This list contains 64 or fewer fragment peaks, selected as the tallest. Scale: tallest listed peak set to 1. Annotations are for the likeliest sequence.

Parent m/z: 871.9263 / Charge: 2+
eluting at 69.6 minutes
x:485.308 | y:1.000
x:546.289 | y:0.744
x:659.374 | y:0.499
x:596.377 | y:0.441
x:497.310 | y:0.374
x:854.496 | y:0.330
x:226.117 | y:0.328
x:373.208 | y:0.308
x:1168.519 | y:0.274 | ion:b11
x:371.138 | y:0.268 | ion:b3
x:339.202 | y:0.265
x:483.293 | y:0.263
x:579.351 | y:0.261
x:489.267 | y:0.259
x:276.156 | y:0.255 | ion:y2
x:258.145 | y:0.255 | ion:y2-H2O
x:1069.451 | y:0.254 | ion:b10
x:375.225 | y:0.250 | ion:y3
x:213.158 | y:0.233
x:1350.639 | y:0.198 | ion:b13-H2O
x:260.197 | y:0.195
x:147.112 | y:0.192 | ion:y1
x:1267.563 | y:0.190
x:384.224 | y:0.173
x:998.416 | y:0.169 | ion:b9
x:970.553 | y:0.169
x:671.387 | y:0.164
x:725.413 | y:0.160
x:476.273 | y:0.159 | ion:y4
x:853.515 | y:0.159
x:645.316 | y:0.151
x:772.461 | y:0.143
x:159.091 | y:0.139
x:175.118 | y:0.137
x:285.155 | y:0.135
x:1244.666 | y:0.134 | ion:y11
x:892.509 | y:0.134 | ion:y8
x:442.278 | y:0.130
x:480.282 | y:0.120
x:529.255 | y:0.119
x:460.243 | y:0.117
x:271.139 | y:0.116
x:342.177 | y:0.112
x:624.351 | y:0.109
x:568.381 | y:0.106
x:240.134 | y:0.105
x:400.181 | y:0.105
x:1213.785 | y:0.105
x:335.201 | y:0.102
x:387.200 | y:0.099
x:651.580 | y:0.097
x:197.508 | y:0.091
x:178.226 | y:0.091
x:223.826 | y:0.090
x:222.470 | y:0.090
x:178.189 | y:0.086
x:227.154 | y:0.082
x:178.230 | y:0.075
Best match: [-17.0265]-QVC[+57.0215]AGNTHFAVVTVEK, 99%
Elemental formula: C76H119N21O24S
Theoretical neutral mass: 1741.8458 Da
Intensity explained: 21%
Backbone bonds with an ion: 10 of 15
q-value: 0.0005
From protein: Serine/threonine-protein kinase Nek9 (NEK9, Q8TD19)
Species: Homo sapiens
Precursor neutral mass: 1741.838 Da
Order taken from the database: Q1-C3, A4-G5, N6-H8

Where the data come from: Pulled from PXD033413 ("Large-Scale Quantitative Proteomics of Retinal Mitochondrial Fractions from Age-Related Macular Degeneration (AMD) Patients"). This sample is of Homo sapiens origin. Sample conditions: material: retinal pigment epithelium, organelle-enriched fraction; clinical group: early AMD (Minnesota Grading System stage 2). Peptides were generated by digestion with trypsin. For these measurements the instrument was Orbitrap Fusion Lumos.